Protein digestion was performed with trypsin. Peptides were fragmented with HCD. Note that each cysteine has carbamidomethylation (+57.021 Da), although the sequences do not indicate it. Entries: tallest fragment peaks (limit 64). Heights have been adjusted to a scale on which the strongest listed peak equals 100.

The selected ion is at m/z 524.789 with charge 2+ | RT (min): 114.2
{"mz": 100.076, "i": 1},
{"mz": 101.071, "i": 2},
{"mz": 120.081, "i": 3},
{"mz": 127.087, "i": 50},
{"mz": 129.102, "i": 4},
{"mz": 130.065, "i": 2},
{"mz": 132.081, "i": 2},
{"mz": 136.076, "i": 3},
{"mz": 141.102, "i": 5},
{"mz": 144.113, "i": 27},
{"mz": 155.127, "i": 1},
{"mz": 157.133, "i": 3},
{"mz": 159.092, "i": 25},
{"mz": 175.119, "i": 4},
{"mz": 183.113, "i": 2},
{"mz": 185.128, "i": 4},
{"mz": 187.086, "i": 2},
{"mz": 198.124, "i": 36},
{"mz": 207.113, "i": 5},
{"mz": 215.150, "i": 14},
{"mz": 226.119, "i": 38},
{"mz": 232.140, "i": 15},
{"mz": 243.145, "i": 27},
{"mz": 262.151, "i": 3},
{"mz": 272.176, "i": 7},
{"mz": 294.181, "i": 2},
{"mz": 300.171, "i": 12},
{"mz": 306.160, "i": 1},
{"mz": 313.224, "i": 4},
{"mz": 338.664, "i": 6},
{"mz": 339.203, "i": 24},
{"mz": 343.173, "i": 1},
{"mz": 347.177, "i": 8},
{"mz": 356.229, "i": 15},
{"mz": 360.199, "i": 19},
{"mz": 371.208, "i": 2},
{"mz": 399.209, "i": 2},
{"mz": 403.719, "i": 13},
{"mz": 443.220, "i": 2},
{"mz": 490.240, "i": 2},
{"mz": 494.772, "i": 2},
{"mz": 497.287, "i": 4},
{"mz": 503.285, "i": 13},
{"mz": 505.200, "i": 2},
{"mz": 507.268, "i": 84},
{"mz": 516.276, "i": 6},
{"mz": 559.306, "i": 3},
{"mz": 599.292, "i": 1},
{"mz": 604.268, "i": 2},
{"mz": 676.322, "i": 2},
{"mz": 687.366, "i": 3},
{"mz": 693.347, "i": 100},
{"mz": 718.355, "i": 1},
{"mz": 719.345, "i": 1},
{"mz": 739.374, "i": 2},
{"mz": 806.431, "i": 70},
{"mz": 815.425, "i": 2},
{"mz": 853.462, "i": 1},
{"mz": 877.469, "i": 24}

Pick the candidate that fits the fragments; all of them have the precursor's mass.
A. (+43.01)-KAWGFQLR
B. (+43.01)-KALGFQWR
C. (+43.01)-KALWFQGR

Option: C; peptide: (+43.01)-KALWFQGR.

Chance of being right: 98%
Peak annotations:
m/z 101.071: immonium Q
m/z 120.081: immonium F
m/z 144.113: a1
m/z 157.133: AL-CO internal
m/z 159.092: immonium W
m/z 175.119: y1
m/z 185.128: AL internal
m/z 215.150: a2
m/z 226.119: b2-NH3
m/z 232.140: y2
m/z 243.145: b2
m/z 272.176: LW-CO internal
m/z 300.171: LW internal
m/z 338.664: y5-NH3++
m/z 339.203: b3-NH3
m/z 343.173: y3-NH3
m/z 347.177: y5++
m/z 356.229: b3
m/z 360.199: y3
m/z 371.208: ALW internal
m/z 403.719: y6++
m/z 490.240: y4-NH3
m/z 507.268: y4
m/z 516.276: precursor-NH3++
m/z 676.322: y5-NH3
m/z 693.347: y5
m/z 806.431: y6
m/z 877.469: y7